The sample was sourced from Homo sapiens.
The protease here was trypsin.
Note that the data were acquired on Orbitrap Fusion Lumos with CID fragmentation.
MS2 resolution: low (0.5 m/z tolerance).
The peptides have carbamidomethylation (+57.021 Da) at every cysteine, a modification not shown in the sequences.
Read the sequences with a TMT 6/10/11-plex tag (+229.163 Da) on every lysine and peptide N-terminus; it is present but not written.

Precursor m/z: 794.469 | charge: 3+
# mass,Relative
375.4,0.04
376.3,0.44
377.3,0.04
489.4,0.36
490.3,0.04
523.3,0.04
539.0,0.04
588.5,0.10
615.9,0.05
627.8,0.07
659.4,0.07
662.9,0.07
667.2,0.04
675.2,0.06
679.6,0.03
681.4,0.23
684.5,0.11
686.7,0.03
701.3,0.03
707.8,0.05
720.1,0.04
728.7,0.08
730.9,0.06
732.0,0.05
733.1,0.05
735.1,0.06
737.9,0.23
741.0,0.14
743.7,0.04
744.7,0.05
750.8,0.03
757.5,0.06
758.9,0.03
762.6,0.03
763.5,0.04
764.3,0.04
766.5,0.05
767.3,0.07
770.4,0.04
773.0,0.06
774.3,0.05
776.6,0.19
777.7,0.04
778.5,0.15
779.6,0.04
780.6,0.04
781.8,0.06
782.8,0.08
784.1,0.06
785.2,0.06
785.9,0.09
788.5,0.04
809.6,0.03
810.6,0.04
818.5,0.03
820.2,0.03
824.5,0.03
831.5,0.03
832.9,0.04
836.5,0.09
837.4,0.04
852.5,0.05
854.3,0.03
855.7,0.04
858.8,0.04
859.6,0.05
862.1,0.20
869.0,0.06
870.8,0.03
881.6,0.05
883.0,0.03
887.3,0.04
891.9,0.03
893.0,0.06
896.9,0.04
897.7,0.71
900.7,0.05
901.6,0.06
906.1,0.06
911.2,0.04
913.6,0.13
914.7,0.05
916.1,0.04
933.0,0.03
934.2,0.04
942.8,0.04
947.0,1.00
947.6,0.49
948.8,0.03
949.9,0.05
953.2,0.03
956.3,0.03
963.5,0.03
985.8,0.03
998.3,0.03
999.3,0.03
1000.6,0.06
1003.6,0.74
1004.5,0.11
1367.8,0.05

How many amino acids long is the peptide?
18 residues long.

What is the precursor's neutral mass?
(m/z − 1.00728) × 3 = 2380.385 Da.

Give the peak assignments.
376.3: y1, 489.4: y2, 588.5: y3, 901.6: y6, 913.6: b7, 1367.8: b11, 684.5: b11^2+, 741.0: b12^2+, 862.1: b14^2+, 897.7: b15^2+, 947.0: b16^2+, 1003.6: b17^2+, 377.3: y1 isotope, 490.3: y2 isotope, 914.7: b7 isotope

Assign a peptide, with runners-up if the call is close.
* EVLGDAVPDEILIEAVLK (secure)

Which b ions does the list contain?
b7, b11, b12, b14, b15, b16 and b17.

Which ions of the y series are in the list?
y1, y2, y3 and y6.